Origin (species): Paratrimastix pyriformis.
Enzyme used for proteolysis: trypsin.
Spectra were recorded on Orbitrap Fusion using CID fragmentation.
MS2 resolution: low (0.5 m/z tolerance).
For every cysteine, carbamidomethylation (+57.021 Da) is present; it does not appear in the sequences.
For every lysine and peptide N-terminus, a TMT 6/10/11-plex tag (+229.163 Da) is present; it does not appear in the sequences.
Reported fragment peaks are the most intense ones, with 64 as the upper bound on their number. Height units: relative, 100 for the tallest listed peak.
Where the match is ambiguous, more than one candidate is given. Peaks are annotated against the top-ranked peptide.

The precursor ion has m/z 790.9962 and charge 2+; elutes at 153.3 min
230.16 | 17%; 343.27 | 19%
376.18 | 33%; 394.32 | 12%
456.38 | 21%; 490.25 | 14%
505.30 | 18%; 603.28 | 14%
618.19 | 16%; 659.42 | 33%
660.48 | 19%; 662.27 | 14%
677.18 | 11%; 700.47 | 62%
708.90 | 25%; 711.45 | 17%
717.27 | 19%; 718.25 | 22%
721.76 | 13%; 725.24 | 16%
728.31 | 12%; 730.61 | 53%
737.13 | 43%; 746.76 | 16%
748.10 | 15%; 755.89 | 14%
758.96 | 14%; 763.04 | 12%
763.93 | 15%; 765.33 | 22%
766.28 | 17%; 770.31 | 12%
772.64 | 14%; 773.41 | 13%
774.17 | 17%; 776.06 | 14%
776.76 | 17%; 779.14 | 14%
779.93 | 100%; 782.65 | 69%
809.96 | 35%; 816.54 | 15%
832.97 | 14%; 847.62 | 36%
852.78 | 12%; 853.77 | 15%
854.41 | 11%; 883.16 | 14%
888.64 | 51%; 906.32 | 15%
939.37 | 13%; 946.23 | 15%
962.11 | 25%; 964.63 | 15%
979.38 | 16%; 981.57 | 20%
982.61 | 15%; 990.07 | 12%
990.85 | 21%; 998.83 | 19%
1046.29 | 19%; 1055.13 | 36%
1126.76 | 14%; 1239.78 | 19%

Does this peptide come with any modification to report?
No, there is none to report.

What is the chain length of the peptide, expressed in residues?
Residue count: 9.

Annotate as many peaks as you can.
  343.27 b1
  376.18 y1
  456.38 b2
  505.30 y2
  603.28 b3
  618.19 y3
  700.47 b4-NH3
  717.27 b4
  765.33 y4
  816.54 b5

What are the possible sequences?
{"IIFNVFLEK": "very strong, 99%"}

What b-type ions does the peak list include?
b1, b2, b3, b4 and b5.

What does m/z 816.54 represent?
m/z 816.54: b5, the first 5 residues (IIFNV), charge 1+.